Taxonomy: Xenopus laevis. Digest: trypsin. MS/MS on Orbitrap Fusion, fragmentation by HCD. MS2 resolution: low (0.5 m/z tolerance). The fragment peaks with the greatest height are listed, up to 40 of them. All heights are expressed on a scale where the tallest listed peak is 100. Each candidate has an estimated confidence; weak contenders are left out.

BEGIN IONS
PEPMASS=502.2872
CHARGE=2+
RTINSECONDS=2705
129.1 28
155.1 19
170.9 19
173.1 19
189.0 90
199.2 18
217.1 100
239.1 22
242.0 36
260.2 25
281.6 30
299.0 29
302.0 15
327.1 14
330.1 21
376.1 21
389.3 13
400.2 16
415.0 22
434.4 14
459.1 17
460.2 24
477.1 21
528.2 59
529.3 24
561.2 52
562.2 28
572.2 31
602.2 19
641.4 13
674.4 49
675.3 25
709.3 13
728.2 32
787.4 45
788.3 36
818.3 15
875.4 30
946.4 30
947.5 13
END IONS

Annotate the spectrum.
260.2  y2
389.3  y3
460.2  y4
561.2  y5
281.6  y5^2+
674.4  y6
787.4  y7
217.1  b2
330.1  b3
129.1  y1-H2O
199.2  b2-H2O
189.0  a2
302.0  a3
675.3  y6 iso1

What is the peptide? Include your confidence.
SELLTAELK (high)

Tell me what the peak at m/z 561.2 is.
The signal at m/z 561.2 is annotated y5: the last 5 residues (TAELK), charge 1+.

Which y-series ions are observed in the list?
y2, y3, y4, y5, y6 and y7.